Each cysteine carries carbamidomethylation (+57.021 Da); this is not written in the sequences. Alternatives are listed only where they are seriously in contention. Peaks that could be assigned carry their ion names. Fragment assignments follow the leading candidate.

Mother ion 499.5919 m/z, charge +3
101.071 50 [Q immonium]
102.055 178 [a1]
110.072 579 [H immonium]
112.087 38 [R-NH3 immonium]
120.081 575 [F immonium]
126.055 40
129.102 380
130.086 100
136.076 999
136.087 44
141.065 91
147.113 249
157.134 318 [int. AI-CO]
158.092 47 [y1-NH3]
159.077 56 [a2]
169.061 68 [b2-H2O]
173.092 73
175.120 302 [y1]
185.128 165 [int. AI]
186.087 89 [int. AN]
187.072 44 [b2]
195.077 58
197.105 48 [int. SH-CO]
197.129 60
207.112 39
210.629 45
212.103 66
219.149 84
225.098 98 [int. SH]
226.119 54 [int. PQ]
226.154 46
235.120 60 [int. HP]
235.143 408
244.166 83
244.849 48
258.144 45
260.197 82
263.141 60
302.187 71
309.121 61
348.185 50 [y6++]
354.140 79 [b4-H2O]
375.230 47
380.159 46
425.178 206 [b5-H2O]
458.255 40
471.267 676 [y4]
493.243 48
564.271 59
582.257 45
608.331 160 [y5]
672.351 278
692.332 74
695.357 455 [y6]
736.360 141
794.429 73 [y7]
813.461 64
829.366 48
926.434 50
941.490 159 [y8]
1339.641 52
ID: EGANAIFVSHPQAR (confidence 0.99)
Modifications: none | Formula: C65H101N21O20 | Explained intensity: 52% | Bond coverage: 7 of 13 | From protein: D-3-phosphoglycerate dehydrogenase (PTTT1_LOCUS47964, A0A8J9X7U4) | Protein positions: 130-143 | Protein's organism: Phaeodactylum tricornutum | Precursor neutral mass: 1495.754 Da

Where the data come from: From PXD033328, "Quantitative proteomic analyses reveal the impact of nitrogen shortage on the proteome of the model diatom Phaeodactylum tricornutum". Species: Phaeodactylum tricornutum. Sample details: strain: Pt1 CCMP2561; material: cells; time: 7 days. Cleaved with trypsin. The measurements used Q Exactive HF as the mass spectrometer and HCD for fragmentation.